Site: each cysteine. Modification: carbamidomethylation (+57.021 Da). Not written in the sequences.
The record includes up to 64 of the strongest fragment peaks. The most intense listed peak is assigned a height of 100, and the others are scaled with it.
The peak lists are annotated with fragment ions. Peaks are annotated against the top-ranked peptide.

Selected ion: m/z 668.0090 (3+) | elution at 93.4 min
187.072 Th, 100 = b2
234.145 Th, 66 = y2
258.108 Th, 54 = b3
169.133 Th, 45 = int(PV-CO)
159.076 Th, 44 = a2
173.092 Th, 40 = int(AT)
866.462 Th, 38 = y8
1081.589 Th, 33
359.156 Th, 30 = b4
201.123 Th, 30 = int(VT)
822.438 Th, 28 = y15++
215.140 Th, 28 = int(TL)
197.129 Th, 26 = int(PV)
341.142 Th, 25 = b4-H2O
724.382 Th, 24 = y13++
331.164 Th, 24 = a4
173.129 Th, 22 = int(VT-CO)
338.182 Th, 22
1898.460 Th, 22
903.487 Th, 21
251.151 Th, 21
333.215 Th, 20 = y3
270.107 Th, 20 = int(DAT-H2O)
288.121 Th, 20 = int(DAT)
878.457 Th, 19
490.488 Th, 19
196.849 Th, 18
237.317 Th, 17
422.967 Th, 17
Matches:
1. ADATPVTEHTLFEIGSVSK [0.90]
Mods: none
Chemical formula: C88H140N22O31
Calculated mass: 2001.0055 Da
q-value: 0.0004
Precursor neutral mass: 2001.005 Da
Order not shown by the fragments: A1-D2, P5-V6, T7-L11, F12-S16, S18-K19

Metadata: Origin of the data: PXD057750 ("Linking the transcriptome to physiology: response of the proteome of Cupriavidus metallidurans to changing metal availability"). Organism of origin: Cupriavidus metallidurans CH34. The sample: medium: Tris-buffered mineral salt medium with sodium gluconate. Proteins were proteolysed with trypsin. Fragmentation: HCD; instrument: Orbitrap Exploris 480.